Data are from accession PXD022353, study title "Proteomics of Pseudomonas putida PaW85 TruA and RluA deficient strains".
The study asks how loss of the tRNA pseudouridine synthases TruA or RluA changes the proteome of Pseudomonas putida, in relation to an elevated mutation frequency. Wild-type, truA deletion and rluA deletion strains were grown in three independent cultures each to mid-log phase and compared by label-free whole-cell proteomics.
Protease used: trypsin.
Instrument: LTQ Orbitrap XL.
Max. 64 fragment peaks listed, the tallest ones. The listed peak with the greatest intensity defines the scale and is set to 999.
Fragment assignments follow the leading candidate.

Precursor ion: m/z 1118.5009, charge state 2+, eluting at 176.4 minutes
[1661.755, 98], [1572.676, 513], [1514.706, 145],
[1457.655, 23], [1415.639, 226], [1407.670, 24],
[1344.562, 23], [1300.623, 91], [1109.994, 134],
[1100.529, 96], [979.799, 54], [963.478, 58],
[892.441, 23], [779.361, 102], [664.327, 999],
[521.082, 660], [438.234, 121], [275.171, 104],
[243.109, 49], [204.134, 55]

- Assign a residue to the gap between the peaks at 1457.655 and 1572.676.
  The two peaks differ by 115.021; this matches aspartate (D), residue mass 115.027.

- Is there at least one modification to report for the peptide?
  Yes. What should be reported: carbamidomethylation on C5.

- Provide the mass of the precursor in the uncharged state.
  2234.987 Da, obtained as 2 × (m/z − 1.00728).

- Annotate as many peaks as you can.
    664.327 y6
  1572.676 b15
  1415.639 y13
  1514.706 y14
  1109.994 prec-NH3²⁺
  438.234 y4
  275.171 y3
  779.361 y7
  1100.529 y10
  1300.623 y12
  963.478 y9
  204.134 y2
  243.109 b3
  1344.562 b13
  892.441 y8
  1457.655 b14

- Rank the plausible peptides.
  * NGATC(cam)AFVDAEHALDPEYAGK [99%]

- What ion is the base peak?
  m/z 664.327 represents y6, namely the last 6 residues (PEYAGK), charge 1+.

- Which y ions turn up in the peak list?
  y2, y3, y4, y6, y7, y8, y9, y10, y12, y13 and y14.